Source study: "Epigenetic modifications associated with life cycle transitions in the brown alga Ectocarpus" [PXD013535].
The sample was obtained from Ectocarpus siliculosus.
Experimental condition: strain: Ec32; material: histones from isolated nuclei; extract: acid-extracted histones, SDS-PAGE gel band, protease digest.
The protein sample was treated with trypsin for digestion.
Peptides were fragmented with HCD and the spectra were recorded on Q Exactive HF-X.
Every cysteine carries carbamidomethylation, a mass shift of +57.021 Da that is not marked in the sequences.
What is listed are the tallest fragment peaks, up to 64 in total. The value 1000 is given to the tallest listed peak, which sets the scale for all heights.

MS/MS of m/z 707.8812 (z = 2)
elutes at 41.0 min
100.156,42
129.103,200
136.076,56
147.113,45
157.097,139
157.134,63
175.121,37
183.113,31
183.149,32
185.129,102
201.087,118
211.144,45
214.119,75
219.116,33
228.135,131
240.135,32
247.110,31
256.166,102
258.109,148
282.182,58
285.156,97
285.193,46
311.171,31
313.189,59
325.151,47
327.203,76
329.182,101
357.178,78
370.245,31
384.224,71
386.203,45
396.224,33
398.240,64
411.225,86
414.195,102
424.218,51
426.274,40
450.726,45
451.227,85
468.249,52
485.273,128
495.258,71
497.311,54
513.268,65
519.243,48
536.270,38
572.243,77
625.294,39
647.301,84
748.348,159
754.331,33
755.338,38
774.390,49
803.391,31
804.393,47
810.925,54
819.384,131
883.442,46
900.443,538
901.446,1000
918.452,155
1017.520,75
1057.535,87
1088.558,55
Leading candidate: LAAAAVVAPDSSTNK (firm, 99%)
Formula: C60H103N17O22 | Calculated mass: 1413.7464 Da | Mass error: +1.1 ppm | Explained intensity: 38% | Cleavages seen: 9 of 14 | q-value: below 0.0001 | From protein: Peptide methionine sulfoxide reductase B1, chloroplastic (Esi_0057_0098, D7G4L2) | Taxon: Ectocarpus siliculosus | Order not fixed by the main ion series: L1-A2, P9-D10, S11-N14
Peak annotations: 129.103 -> y_1-H2O; 147.113 -> y_1; 157.134 -> a_2; 185.129 -> b_2; 214.119 -> internal AAA; 256.166 -> b_3; 285.156 -> internal AAAA; 313.189 -> internal AAAV; 327.203 -> b_4; 370.245 -> a_5; 398.240 -> b_5; 450.726 -> y_9-H2O^2; 497.311 -> b_6; 519.243 -> y_5-NH3; 536.270 -> y_5; 748.348 -> y_7; 819.384 -> y_8; 900.443 -> y_9-H2O; 918.452 -> y_9; 1017.520 -> y_10; 1088.558 -> y_11
Further peaks fit a co-eluting peptide: GVAEGVPGVGAGGEEK/2 at m/z 706.85, with 157.097 -> b_2; 228.135 -> b_3; 357.178 -> b_4; 513.268 -> b_6; 647.301 -> y_7; 803.391 -> y_9